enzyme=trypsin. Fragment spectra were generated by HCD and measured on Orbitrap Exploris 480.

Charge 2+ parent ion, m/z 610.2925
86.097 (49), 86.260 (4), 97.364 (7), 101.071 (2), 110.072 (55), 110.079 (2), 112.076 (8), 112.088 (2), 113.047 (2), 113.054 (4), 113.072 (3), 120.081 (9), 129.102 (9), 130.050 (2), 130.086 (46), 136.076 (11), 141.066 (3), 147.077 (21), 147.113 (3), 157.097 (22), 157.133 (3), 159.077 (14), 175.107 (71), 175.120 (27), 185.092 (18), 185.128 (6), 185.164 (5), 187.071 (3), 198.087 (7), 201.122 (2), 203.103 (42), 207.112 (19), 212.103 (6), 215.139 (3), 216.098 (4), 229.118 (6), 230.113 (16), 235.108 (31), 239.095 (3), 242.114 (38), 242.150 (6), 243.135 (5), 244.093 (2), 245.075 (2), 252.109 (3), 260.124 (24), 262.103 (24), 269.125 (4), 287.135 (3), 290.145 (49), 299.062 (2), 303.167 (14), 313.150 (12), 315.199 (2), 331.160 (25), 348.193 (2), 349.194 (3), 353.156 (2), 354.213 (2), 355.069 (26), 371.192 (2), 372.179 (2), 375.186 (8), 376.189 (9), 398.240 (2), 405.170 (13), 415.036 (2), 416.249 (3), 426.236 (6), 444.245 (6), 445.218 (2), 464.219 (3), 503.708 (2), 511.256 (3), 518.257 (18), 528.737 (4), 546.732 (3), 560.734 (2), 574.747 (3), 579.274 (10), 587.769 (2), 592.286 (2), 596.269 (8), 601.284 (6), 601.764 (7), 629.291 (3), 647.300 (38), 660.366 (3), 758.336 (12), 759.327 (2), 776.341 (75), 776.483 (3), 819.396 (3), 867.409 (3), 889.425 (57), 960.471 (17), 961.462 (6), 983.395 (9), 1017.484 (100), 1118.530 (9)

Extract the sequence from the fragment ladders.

Given a precursor m/z of 610.2925 and a charge of 2+, the neutral mass equals 1218.570 Da.

y-ion series, C-terminus onward, starting at 19.018 (water plus a proton):
y1 175.120: +156.102 = R
y2 290.145: +115.025 = D
y3 405.170: +115.025 = D
y4 518.257: +113.087 = L/I
y5 647.300: +129.043 = E
y6 776.341: +129.041 = E
y7 889.425: +113.084 = L/I
y8 960.471: +71.046 = A
y9 1017.484: +57.013 = G
y10 1118.530: +101.046 = T
From the last y ion up to MH+: 101.05 = T

b ions read from the N-terminal end; the starting point is a proton (1.007):
b2 203.103: +202.096 = a gap (could be A + M, or C + V, or T + T, in either order)
b3 260.124: +57.021 = G
b4 331.160: +71.036 = A
b5 444.245: +113.085 = L/I

The peptide in the match is TTGALEELDDR, at 1218.573 Da by calculation. Caveat: nothing in these steps tells L from I.

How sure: 99%
Explained peaks: 175.120 = y1, 290.145 = y2, 405.170 = y3, 518.257 = y4, 647.300 = y5, 776.341 = y6, 889.425 = y7, 445.218 = y7^2+, 960.471 = y8, 1017.484 = y9, 1118.530 = y10, 203.103 = b2, 260.124 = b3, 331.160 = b4, 444.245 = b5, 629.291 = y5-18, 758.336 = y6-18, 185.092 = b2-18, 242.114 = b3-18, 313.150 = b4-18, 426.236 = b5-18, 175.107 = a2, 303.167 = a4, 416.249 = a5, 601.284 = prec-18^2+, 141.066 = int(TG-18), 157.133 = int(AL-28), 159.077 = int(TG), 185.128 = int(AL), 201.122 = int(LD-28), 212.103 = int(TGA-18), 215.139 = int(LE-28), 229.118 = int(LD), 230.113 = int(TGA), 242.150 = int(GAL), 243.135 = int(LE), 371.192 = int(GALE), 372.179 = int(LEE), 86.097 = imm. L/I, 112.088 = imm. R-17